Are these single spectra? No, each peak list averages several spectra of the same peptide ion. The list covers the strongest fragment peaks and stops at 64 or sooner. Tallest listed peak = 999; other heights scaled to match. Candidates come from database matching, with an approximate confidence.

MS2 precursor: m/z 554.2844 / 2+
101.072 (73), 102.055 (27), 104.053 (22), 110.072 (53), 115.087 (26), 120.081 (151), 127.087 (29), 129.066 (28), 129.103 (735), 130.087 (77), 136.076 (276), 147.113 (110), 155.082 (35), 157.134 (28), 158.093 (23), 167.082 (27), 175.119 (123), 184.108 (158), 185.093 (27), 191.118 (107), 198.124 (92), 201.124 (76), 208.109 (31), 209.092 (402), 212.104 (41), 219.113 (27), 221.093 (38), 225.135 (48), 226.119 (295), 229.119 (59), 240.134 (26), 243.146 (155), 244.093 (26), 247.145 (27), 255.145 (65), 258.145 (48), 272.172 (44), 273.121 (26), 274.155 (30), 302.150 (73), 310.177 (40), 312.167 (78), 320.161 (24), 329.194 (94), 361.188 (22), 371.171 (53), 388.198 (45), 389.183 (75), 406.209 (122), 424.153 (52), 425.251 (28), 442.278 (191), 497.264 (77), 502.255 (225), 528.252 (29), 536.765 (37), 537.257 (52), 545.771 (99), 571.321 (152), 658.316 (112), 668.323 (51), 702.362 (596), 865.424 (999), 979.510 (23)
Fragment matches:
* 175.119 = y1
* 272.172 = y2
* 329.194 = y3
* 442.278 = y4
* 571.321 = y5
* 702.362 = y6
* 865.424 = y7
* 497.264 = y8²⁺
* 243.146 = b2
* 406.209 = b3
* 158.093 = y1-NH3
* 255.145 = y2-NH3
* 312.167 = y3-NH3
* 425.251 = y4-NH3
* 225.135 = b2-H2O
* 226.119 = b2-NH3
* 388.198 = b3-H2O
* 389.183 = b3-NH3
* 545.771 = prec-NH3²⁺
* 127.087 = int GP-CO
* 155.082 = int GP
* 424.153 = int YME
* 102.055 = imm. E
* 104.053 = imm. M
* 136.076 = imm. Y
Potential peptides:
  NKYMELGPR (confident, 99%)
Modifications: none; Elemental formula: C48H78N14O14S; Protein match: Fumarate reductase flavoprotein subunit (frdA, P00363); Location: 280-288

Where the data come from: The material is from Escherichia coli. The method of fragmentation was HCD.